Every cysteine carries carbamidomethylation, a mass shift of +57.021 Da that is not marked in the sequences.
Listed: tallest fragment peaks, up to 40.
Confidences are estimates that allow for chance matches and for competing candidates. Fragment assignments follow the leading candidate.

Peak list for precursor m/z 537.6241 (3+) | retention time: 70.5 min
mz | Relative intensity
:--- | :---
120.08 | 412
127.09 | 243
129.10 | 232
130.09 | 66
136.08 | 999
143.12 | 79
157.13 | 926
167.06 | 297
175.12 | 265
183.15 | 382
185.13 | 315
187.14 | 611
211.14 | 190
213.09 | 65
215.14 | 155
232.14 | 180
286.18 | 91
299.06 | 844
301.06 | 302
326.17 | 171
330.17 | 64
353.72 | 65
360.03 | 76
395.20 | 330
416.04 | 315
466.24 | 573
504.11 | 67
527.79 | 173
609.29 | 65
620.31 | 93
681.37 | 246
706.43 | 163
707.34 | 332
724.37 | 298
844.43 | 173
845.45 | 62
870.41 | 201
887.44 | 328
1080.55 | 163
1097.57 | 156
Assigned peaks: 175.12 (y1+); 232.14 (y2+); 395.20 (y3+); 466.24 (y4+); 724.37 (y6+); 887.44 (y7+); 1097.57 (y9+); 185.13 (b2+); 286.18 (b3+); 620.31 (y5-NH3+); 707.34 (y6-NH3+); 870.41 (y7-NH3+); 1080.55 (y9-NH3+); 681.37 (b12-H2O++); 157.13 (a2+); 183.15 (internal PL-CO); 187.14 (internal LT-CO); 211.14 (internal PL); 213.09 (internal DP); 215.14 (internal LT); 326.17 (internal IDP); 330.17 (internal TID); 136.08 (imm Y)
Matches:
  ALTIDPLYSK(carb)AYGR (confidence 90%)
PTMs: carbamylation on K10
Elemental formula: C73H115N19O22
Calculated monoisotopic mass: 1609.8464 Da
Share of listed intensity explained: 66%
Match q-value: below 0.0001
From protein: SGTA homodimerisation domain-containing protein (DPMN_081210, A0A9D3Y5L1)
Protein positions: 154-167
Order not fixed by the main ion series: A1-L2, I4-D5, P6-L7, S9-K10

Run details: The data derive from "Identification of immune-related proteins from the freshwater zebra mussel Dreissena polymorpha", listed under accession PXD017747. The analysed material came from Dreissena polymorpha. Enzyme used for proteolysis: trypsin. Which instrument? Q Exactive HF.